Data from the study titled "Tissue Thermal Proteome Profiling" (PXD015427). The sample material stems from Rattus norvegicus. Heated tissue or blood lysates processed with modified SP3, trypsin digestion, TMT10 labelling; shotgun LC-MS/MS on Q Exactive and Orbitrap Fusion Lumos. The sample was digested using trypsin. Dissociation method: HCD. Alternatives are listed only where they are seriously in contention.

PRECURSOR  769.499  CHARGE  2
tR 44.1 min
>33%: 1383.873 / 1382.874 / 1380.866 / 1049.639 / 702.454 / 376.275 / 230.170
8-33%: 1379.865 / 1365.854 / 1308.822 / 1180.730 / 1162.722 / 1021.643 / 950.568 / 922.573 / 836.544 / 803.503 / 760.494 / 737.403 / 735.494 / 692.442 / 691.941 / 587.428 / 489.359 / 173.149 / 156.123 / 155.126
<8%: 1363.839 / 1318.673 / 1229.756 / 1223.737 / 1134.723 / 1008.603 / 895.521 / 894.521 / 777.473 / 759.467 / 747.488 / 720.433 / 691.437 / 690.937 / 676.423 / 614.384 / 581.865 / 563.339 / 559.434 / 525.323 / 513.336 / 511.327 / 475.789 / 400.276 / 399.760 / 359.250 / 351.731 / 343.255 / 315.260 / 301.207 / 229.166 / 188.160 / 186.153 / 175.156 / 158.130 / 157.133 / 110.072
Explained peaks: 376.275 [y1 +K[TMT6plex]]; 489.359 [y2 +L]; 735.494 [y4 +FV]; 836.544 [y5 +T]; 587.428 [b1 +[TMT6plex]-K[TMT6plex]]; 702.454 [b2 +D]; 803.503 [b3 +T]; 950.568 [b4 +F]; 475.789 [b4^2]; 1049.639 [b5 +V]; 525.323 [b5^2]; 1162.722 [b6 +L]; 581.865 [b6^2]; 359.250 [y1-17]; 559.434 [a1]; 922.573 [a4]; 1021.643 [a5]; 1134.723 [a6]; 760.494 [precursor-18^2]; 230.170 [tag ion]
Sequences that fit:
- [TMT6plex]-K[TMT6plex]DTFVLK[TMT6plex] (98%)
Mods: a TMT 6/10/11-plex tag on the N-terminus, a TMT 6/10/11-plex tag on K1 and a TMT 6/10/11-plex tag on K7; Elemental formula: C64[13C]12H127N12[15N]3O17; Calculated mass: 1536.9848 Da; Intensity explained: 49%; Backbone bonds with an ion: 6 of 6; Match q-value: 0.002; Source protein: Rho GDP dissociation inhibitor beta (Arhgdib, A0A8I5ZXI2); Residues: 138-144; Order not fixed by the main ion series: none